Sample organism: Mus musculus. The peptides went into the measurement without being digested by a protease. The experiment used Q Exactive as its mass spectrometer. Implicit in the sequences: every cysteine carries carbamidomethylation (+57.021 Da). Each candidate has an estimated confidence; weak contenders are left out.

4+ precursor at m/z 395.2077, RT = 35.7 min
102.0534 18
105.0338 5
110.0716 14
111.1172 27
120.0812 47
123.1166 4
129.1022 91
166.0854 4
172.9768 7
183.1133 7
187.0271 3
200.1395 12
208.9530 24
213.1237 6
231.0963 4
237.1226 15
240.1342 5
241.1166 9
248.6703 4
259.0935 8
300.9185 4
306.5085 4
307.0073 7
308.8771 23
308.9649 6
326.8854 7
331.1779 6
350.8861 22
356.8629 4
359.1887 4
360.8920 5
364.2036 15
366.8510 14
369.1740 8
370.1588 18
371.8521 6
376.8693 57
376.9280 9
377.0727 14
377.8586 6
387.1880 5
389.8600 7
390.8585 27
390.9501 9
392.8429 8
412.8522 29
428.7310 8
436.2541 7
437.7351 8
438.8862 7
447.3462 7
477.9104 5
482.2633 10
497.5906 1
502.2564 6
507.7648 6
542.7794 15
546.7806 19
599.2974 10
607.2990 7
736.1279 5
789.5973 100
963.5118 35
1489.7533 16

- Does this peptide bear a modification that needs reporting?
  Negative.

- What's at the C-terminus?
  Residue: alanine (A).

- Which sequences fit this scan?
  KEEVEFRSHAKFA
Certainty: 99%
Other candidates: none

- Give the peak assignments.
  120.0812 [imm. F], 963.5118 [y8], 546.7806 [y9 2+], 102.0534 [imm. E], 370.1588 [b3-NH3], 237.1226 [y2], 110.0716 [imm. H], 482.2633 [y8 2+], 390.9501 [p-NH3 4+], 241.1166 [b2-NH3], 369.1740 [b3-H2O], 436.2541 [y4], 607.2990 [b10 2+], 183.1133 [y3 2+], 387.1880 [b3], 240.1342 [b2-H2O], 359.1887 [a3]

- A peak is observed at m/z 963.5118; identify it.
  Ion y8 is the peak at m/z 963.5118: the last 8 residues (FRSHAKFA), charge 1+.

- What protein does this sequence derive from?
  Gastric inhibitory polypeptide (Gip, P48756), residues 23 to 35.

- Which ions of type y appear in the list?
  y2, y3, y4, y8 and y9.

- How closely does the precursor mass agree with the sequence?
  m/z calculated: 395.2072. Resulting error: +1.2 ppm.